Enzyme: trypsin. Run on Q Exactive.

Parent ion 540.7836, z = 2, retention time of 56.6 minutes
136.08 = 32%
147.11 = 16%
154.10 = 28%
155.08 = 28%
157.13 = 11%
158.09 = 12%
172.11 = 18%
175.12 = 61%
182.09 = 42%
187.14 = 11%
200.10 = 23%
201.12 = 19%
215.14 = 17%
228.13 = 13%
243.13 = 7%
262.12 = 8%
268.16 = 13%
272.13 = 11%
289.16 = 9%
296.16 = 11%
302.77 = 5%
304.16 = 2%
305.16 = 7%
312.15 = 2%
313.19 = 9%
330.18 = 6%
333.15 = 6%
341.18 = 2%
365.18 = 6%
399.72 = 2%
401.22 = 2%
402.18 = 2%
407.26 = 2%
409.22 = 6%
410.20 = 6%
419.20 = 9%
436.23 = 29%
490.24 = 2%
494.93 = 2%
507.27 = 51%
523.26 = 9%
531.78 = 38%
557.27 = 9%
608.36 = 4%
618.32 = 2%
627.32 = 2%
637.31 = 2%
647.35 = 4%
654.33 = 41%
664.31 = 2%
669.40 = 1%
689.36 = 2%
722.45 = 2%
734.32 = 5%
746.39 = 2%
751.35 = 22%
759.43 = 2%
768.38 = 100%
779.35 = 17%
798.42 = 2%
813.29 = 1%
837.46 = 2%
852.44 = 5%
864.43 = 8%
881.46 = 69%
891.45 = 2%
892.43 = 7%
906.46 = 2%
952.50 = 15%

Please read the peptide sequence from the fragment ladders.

The precursor, m/z 540.7836 with charge state 2+, has neutral mass 1079.553 Da.

Starting from water plus a proton (19.018), the y series reads from the C-terminus:
y1 175.12: +156.10 = R
y2 289.16: +114.04 = N
y3 436.23: +147.07 = F
y4 507.27: +71.04 = A
y5 654.33: +147.06 = F
y6 768.38: +114.05 = N
y7 881.46: +113.08 = L/I
y8 952.50: +71.04 = A
Step from the final y ion to the whole peptide (MH+): 128.06 = Q

Take a proton (1.007) as the start and read the b series from the N-terminus:
b2 200.10: +199.09 = a mass that would fit A + Q
b3 313.19: +113.09 = L/I

The peptide in the match is QAINFAFNR, at 1079.551 Da by calculation. The ladders do not distinguish L from I.

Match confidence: very strong
Peak identities:
- 175.12: y1
- 289.16: y2
- 436.23: y3
- 507.27: y4
- 654.33: y5
- 768.38: y6
- 881.46: y7
- 952.50: y8
- 200.10: b2
- 313.19: b3
- 158.09: y1-NH3
- 272.13: y2-NH3
- 419.20: y3-NH3
- 490.24: y4-NH3
- 637.31: y5-NH3
- 751.35: y6-NH3
- 864.43: y7-NH3
- 182.09: b2-H2O
- 296.16: b3-NH3
- 409.22: b4-H2O
- 410.20: b4-NH3
- 557.27: b5-NH3
- 627.32: b6-H2O
- 172.11: a2
- 531.78: precursor-H2O 2+
- 228.13: internal IN
- 262.12: internal NF
- 333.15: internal NFA